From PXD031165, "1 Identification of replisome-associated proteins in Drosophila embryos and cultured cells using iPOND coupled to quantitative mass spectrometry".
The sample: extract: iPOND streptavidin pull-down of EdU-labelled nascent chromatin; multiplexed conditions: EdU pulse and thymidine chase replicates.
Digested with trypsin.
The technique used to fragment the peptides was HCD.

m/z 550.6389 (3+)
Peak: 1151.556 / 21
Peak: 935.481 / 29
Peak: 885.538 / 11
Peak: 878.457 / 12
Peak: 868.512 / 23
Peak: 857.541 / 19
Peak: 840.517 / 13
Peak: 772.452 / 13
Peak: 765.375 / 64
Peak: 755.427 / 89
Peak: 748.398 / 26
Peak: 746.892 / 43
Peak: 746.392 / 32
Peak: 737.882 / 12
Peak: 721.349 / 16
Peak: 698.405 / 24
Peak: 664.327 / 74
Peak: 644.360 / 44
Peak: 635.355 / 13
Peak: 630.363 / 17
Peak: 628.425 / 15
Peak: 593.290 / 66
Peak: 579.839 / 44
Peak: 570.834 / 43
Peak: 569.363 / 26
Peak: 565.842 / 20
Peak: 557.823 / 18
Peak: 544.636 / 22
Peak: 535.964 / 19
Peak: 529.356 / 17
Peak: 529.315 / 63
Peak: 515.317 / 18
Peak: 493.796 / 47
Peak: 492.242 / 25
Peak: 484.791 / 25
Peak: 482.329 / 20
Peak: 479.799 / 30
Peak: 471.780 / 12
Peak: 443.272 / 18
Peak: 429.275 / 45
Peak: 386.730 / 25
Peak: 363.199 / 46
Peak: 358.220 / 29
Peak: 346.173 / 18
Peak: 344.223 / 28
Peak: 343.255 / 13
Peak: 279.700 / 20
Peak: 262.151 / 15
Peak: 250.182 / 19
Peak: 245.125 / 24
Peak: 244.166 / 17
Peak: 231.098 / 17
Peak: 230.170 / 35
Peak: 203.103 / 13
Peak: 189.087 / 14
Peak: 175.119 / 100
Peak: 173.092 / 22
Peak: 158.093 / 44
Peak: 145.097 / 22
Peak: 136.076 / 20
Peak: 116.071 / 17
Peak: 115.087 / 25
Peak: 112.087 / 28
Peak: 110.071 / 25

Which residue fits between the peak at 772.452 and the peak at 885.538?
Gap of 113.086 observed, consistent with residue mass 113.084 for leucine or isoleucine (L/I).

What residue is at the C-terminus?
Arginine [R].

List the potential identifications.
[TMT6plex]-LRSEGLTATETSR (99%)

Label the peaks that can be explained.
112.087 (immonium R-NH3), 145.097 (internal-TA-CO), 158.093 (y1-NH3), 173.092 (internal-TA), 175.119 (y1), 189.087 (internal-TS), 203.103 (internal-TE-CO), 230.170 (tag ion), 231.098 (internal-TE), 245.125 (y2-NH3), 250.182 (b2²⁺), 262.151 (y2), 343.255 (b1), 346.173 (y3-NH3), 358.220 (b4²⁺), 363.199 (y3), 386.730 (b5²⁺), 443.272 (b6²⁺), 482.329 (b2-NH3), 484.791 (b7-H2O²⁺), 492.242 (y4), 493.796 (b7²⁺), 529.315 (b8²⁺), 544.636 (parent-H2O³⁺), 569.363 (b3-NH3), 570.834 (b9-H2O²⁺), 579.839 (b9²⁺), 593.290 (y5), 635.355 (b10-H2O²⁺), 644.360 (b10²⁺), 664.327 (y6), 698.405 (b4-NH3), 755.427 (b5-NH3), 765.375 (y7), 772.452 (b5), 857.541 (a6), 868.512 (b6-NH3), 878.457 (y8), 885.538 (b6), 935.481 (y9), 1151.556 (y11)

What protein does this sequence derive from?
Alpha-aminoadipic semialdehyde synthase, mitochondrial (BEST:CK02318, Q6NP53), residues 949 to 961 (shared; other genes: 1).

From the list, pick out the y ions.
y1, y2, y3, y4, y5, y6, y7, y8, y9 and y11.